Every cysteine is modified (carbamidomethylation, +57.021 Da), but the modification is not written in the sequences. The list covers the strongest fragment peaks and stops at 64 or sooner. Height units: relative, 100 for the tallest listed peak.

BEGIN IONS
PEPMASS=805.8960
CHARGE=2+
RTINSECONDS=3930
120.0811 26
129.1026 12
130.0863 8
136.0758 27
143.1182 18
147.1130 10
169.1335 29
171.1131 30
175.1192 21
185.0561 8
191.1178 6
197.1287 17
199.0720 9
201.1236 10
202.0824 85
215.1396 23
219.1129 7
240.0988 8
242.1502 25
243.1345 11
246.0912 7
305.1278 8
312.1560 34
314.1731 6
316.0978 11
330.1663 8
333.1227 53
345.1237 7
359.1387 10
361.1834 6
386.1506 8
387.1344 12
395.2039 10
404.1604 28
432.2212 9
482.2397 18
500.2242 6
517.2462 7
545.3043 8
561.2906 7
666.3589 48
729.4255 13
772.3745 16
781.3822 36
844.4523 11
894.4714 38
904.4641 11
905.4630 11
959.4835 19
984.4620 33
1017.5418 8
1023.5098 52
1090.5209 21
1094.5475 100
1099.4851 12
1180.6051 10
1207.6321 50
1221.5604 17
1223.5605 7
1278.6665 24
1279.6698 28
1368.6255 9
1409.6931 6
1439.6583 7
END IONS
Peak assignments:
  136.0758 imm Y
  175.1192 y(1)
  185.0561 b(2)-17
  201.1236 internal-LS
  202.0824 b(2)
  246.0912 internal-NM
  305.1278 a(3)
  316.0978 b(3)-17
  333.1227 b(3)
  386.1506 b(4)-18
  387.1344 b(4)-17
  395.2039 y(3)
  404.1604 b(4)
  482.2397 y(4)
  517.2462 b(5)
  666.3589 y(6)
  781.3822 y(7)
  894.4714 y(8)
  1023.5098 y(9)
  1094.5475 y(10)
  1207.6321 y(11)
  1278.6665 y(12)
  1279.6698 y(12) 13C
Match: SNMALAEIDALSGYR
Probability: 0.99
Modifications: none | Formula: C68H111N19O24S | Backbone bonds with an ion: 11 of 14 | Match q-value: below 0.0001 | Order not fixed by the main ion series: S1-N2, A10-L11, G13-Y14
Probably mixed in: ELAPVDPDWFYTR (2+, m/z 804.89): b(2) 243.1345, b(3) 314.1731, y(5) 772.3745, y(7) 984.4620, y(8) 1099.4851

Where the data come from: Proteins were subjected to digestion with trypsin. Tandem mass spectra were obtained by HCD.